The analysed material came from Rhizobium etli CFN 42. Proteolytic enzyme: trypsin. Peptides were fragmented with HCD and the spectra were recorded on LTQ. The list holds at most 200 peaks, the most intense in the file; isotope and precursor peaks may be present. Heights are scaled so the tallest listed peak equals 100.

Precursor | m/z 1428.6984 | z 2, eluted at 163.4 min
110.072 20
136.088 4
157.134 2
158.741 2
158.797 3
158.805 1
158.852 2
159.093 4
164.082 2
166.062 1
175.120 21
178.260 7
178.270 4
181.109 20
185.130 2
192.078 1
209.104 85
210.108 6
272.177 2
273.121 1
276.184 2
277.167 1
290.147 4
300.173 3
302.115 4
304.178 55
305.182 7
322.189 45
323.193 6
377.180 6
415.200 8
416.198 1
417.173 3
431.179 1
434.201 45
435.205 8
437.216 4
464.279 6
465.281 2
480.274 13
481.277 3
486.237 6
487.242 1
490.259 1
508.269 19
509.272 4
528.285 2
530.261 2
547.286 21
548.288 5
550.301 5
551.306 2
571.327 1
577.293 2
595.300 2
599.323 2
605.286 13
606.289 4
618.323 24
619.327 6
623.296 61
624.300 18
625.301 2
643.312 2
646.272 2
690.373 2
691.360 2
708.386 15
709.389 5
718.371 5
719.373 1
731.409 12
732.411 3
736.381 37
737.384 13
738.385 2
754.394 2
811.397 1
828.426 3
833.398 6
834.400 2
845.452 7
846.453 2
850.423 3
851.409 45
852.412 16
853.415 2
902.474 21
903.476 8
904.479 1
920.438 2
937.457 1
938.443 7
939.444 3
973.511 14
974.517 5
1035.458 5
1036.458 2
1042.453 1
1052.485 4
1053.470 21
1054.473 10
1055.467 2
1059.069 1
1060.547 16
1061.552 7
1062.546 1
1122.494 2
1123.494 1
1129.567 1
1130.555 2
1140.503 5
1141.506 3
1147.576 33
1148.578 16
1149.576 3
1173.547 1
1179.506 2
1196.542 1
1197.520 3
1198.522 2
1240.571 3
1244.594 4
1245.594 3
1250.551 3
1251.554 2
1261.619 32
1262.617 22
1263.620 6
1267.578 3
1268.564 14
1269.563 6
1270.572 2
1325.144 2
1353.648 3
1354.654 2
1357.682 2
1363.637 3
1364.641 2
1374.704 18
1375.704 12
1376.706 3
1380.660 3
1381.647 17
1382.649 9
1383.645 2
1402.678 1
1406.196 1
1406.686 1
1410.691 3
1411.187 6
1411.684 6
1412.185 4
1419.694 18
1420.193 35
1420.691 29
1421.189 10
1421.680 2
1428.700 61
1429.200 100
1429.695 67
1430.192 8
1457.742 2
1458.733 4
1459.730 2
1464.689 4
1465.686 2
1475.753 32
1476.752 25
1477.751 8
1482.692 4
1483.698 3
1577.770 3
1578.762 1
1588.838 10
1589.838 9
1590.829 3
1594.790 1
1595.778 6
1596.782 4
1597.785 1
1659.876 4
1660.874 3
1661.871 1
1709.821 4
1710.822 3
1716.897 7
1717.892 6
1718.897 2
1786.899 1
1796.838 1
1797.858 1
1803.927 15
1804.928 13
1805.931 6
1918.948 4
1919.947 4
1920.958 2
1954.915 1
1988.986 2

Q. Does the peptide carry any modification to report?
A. Yes (deamidation on N7).

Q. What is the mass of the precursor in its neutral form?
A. Mass (neutral) 2855.382 Da, computed as (m/z − 1.00728) × 2.

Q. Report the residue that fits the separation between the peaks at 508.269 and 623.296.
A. The spacing of 115.027 matches aspartate (D), whose residue mass is 115.027.

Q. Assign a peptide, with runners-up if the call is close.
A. HALWDLN(+0.98)SDSGAITLNSSAGNLAIGSDR
Reliability: 98%

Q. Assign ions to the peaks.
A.
175.120 y1
290.147 y2
377.180 y3
434.201 y4
547.286 y5
618.323 y6
731.409 y7
845.452 y8
902.474 y9
973.511 y10
1060.547 y11
1147.576 y12
1261.619 y13
1374.704 y14
1475.753 y15
1588.838 y16
1659.876 y17
1716.897 y18
1803.927 y19
1918.948 y20
209.104 b2
322.189 b3
508.269 b4
623.296 b5
736.381 b6
851.409 b7
938.443 b8
1053.470 b9
1140.503 b10
1197.520 b11
1268.564 b12
1381.647 b13
1482.692 b14
1595.778 b15
1709.821 b16
1796.838 b17
1954.915 b19
273.121 y2-NH3
417.173 y4-NH3
530.261 y5-NH3
828.426 y8-NH3
1129.567 y12-H2O
1130.555 y12-NH3
1244.594 y13-NH3
1357.682 y14-NH3
1457.742 y15-H2O
1458.733 y15-NH3
1786.899 y19-NH3
304.178 b3-H2O
490.259 b4-H2O
605.286 b5-H2O
718.371 b6-H2O
833.398 b7-H2O
920.438 b8-H2O
1035.458 b9-H2O
1122.494 b10-H2O
1179.506 b11-H2O
1250.551 b12-H2O
1363.637 b13-H2O
1464.689 b14-H2O
1577.770 b15-H2O
181.109 a2
480.274 a4
595.300 a5
708.386 a6
1240.571 a12
1353.648 a13
1419.694 parent-H2O²⁺
1420.193 parent-NH3²⁺
1428.700 parent²⁺
157.134 internal AL-CO
185.130 internal AL
272.177 internal LW-CO
300.173 internal LW
302.115 internal WD
415.200 internal LWD
431.179 internal DLN(+0.98)S
486.237 internal ALWD
528.285 internal LWDL
110.072 H immonium
159.093 W immonium
210.108 b2 iso1
305.182 b3-H2O iso1
323.193 b3 iso1
435.205 y4 iso1
481.277 a4 iso1
487.242 internal ALWD iso1
509.272 b4 iso1
548.288 y5 iso1
606.289 b5-H2O iso1
619.327 y6 iso1
624.300 b5 iso1
625.301 b5 iso2
709.389 a6 iso1
719.373 b6-H2O iso1
732.411 y7 iso1
737.384 b6 iso1
738.385 b6 iso2
834.400 b7-H2O iso1
846.453 y8 iso1
852.412 b7 iso1
853.415 b7 iso2
903.476 y9 iso1
904.479 y9 iso2
939.444 b8 iso1
974.517 y10 iso1
1036.458 b9-H2O iso1
1054.473 b9 iso1
1055.467 b9 iso2
1061.552 y11 iso1
1062.546 y11 iso2
1123.494 b10-H2O iso1
1141.506 b10 iso1
1148.578 y12 iso1
1149.576 y12 iso2
1198.522 b11 iso1
1245.594 y13-NH3 iso1
1251.554 b12-H2O iso1
1262.617 y13 iso1
1263.620 y13 iso2
1269.563 b12 iso1
1270.572 b12 iso2
1354.654 a13 iso1
1364.641 b13-H2O iso1
1375.704 y14 iso1
1376.706 y14 iso2
1382.649 b13 iso1
1383.645 b13 iso2
1420.691 parent-NH3²⁺ iso1
1421.189 parent-NH3²⁺ iso2
1421.680 parent-NH3²⁺ iso3
1429.200 parent²⁺ iso1
1429.695 parent²⁺ iso2
1430.192 parent²⁺ iso3
1459.730 y15-NH3 iso1
1465.686 b14-H2O iso1
1476.752 y15 iso1
1477.751 y15 iso2
1483.698 b14 iso1
1578.762 b15-H2O iso1
1589.838 y16 iso1
1590.829 y16 iso2
1596.782 b15 iso1
1597.785 b15 iso2
1660.874 y17 iso1
1661.871 y17 iso2
1710.822 b16 iso1
1717.892 y18 iso1
1718.897 y18 iso2
1804.928 y19 iso1
1805.931 y19 iso2
1919.947 y20 iso1
1920.958 y20 iso2

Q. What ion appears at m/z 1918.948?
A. That's y20 at m/z 1918.948, in other words the last 20 residues (DSGAITLNSSAGNLAIGSDR), charge 1+.

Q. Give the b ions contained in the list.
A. b2, b3, b4, b5, b6, b7, b8, b9, b10, b11, b12, b13, b14, b15, b16, b17 and b19.

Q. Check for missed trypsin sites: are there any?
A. No site was missed.

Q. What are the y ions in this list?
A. y1, y2, y3, y4, y5, y6, y7, y8, y9, y10, y11, y12, y13, y14, y15, y16, y17, y18, y19 and y20.